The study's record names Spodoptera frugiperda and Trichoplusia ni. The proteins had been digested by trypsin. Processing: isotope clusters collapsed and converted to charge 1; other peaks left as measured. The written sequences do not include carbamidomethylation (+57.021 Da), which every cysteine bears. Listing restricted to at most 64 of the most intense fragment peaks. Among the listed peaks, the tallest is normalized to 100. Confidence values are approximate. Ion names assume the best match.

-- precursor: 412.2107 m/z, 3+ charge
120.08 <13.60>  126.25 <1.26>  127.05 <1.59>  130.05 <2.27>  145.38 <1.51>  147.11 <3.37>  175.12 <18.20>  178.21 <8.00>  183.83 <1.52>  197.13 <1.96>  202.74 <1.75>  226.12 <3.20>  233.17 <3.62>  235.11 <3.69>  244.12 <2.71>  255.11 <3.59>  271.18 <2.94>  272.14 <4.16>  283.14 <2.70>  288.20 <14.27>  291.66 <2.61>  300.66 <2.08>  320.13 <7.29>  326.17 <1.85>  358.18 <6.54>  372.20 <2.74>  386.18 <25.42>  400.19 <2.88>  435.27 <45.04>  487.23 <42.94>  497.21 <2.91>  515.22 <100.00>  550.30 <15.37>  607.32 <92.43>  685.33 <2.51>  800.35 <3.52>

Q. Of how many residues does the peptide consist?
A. 10 residues in total.

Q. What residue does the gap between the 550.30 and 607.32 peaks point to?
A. It works out to 57.02, which fits glycine (G) (residue mass 57.02).

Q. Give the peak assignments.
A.
  175.12 y1
  288.20 y2
  435.27 y3
  550.30 y4
  607.32 y5
  272.14 b2
  386.18 b3
  515.22 b4
  685.33 b6
  800.35 b7
  271.18 y2-NH3
  255.11 b2-NH3
  497.21 b4-H2O
  358.18 a3
  487.23 a4
  320.13 GDF internal
  400.19 RNE internal
  120.08 F immonium

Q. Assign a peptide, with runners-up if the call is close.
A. DRNELGDFIR
Confidence: almost certain, 99%

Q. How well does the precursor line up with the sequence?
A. Error +0.1 ppm vs. calculated m/z 412.2107.

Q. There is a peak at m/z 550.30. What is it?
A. m/z 550.30 = y4; the last 4 residues (DFIR), charge 1+.

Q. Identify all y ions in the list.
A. y1, y2, y3, y4 and y5.